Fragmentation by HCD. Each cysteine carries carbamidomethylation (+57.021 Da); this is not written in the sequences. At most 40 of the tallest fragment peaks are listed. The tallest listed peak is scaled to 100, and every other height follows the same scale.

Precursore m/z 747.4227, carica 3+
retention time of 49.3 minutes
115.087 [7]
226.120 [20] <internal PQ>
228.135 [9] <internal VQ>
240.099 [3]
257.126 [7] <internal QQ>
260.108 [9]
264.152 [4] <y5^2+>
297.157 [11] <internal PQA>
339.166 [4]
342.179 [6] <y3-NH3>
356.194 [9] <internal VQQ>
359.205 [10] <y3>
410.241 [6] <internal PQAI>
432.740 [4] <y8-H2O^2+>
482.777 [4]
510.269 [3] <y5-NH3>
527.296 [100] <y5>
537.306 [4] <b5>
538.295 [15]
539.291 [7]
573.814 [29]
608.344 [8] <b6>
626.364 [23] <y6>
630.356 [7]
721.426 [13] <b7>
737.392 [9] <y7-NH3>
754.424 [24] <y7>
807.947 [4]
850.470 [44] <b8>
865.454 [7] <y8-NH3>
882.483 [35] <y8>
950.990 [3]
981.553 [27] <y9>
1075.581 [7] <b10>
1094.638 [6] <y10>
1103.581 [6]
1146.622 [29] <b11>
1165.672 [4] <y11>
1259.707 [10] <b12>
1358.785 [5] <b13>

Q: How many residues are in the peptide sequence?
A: 21 residues in total.

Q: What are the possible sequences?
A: {"LPTPQAIEPQAIVQQVPAPSR": "98%"}

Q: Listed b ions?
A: b5, b6, b7, b8, b10, b11, b12 and b13.

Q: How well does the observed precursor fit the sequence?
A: The theoretical m/z is 747.4181, which gives an error of +6.2 ppm.